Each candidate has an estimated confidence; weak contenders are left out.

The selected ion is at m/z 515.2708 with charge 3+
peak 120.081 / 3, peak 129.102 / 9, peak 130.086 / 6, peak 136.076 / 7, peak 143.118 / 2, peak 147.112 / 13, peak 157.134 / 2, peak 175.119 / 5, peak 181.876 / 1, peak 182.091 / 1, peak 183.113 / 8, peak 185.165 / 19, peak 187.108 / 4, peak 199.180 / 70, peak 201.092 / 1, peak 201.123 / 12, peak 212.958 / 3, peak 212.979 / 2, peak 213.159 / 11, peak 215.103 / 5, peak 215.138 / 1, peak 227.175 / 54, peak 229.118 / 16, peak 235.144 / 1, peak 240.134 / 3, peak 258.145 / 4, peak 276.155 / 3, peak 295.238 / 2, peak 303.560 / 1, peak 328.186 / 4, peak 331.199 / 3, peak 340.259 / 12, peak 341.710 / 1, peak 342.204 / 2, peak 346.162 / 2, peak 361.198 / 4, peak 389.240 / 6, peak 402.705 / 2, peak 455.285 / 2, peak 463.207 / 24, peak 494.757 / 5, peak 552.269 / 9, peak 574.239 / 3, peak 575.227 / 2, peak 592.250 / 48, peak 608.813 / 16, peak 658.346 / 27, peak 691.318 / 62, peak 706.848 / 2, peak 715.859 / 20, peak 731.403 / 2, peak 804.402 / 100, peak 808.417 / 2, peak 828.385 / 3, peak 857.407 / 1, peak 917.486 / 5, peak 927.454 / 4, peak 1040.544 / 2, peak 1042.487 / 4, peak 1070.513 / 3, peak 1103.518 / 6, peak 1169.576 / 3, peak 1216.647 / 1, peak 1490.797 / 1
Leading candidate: LDVLDQERADLEK
Estimated confidence: firm, 99%
Mods: none; Formula: C65H110N18O25; Mass error: +1.0 ppm; Intensity explained: 23%; Cleavages seen: 10 of 12; From protein: Spectrin alpha chain, non-erythrocytic 1 (SPTAN1, A0A3Q1N827); Residues: 1420-1432; Taxon: Bos taurus; Order taken from the database: Q6-E7, R8-A9
Fragment ions:
m/z 129.102: y1-H2O
m/z 130.086: y1-NH3
m/z 147.112: y1
m/z 201.123: a2
m/z 229.118: b2
m/z 258.145: y2-H2O
m/z 276.155: y2
m/z 328.186: b3
m/z 389.240: y3
m/z 494.757: y8²⁺
m/z 552.269: y9²⁺
m/z 608.813: y10²⁺
m/z 658.346: y11²⁺
m/z 706.848: y12-H2O²⁺
m/z 715.859: y12²⁺
m/z 731.403: y6
m/z 1040.544: b9

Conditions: The specimen is from Bos taurus. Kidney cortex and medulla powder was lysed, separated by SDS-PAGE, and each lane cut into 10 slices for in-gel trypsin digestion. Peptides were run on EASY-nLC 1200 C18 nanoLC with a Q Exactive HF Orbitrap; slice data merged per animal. The sample: strain: German Holstein; material: kidney cortex and medulla; medium: total mixed ration, 15% crude protein. Protease used: trypsin. MS instrument: Q Exactive HF.